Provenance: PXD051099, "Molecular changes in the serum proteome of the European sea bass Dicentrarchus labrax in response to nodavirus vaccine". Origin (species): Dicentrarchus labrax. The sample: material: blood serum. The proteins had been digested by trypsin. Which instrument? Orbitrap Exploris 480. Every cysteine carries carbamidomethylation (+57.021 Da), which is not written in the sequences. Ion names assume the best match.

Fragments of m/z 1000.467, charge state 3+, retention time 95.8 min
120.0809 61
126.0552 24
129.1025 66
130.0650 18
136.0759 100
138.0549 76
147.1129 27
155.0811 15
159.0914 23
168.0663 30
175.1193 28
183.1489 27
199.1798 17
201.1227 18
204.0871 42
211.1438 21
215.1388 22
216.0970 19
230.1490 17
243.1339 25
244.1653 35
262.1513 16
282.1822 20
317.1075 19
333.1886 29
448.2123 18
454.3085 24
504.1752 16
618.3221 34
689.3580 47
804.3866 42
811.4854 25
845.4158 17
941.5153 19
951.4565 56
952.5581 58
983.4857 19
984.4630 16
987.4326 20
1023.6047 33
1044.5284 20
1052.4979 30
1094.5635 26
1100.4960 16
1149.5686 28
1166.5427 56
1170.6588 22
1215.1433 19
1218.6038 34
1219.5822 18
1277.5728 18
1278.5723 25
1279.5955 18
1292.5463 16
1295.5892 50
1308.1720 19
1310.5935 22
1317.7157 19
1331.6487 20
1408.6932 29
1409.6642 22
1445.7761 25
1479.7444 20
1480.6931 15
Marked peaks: 175.12 y1; 262.15 y2; 333.19 y3; 448.21 y4; 618.32 y6; 689.36 y7; 804.39 y8; 951.46 y9; 1052.50 y10; 1166.54 y11; 1295.59 y12; 216.10 y4-NH3 2+; 1277.57 y12-H2O; 1278.57 y12-NH3; 1331.65 y26-H2O 2+; 504.18 b5-H2O; 1292.55 b13-H2O; 282.18 internal PLA; 120.08 imm. F
Proposed sequence: DGM[Oxidation]TTSGTNTLQSPLALENTFDAGLDASR (strong)
Mods: oxidation on M3
Intensity explained: 33%
Cleavages seen: 11 of 28
Measured neutral mass: 2998.379 Da
Order taken from the database: D1-L17, G24-L25
Apparently also in the isolation window: DSNAGELQVSDGHFVQFFAPSNLSPLPK, charge 3, m/z 1001.16; its peaks: 147.11 y1; 244.17 y2; 317.11 b3; 1170.66 y11; 1317.72 y12; 1445.78 y13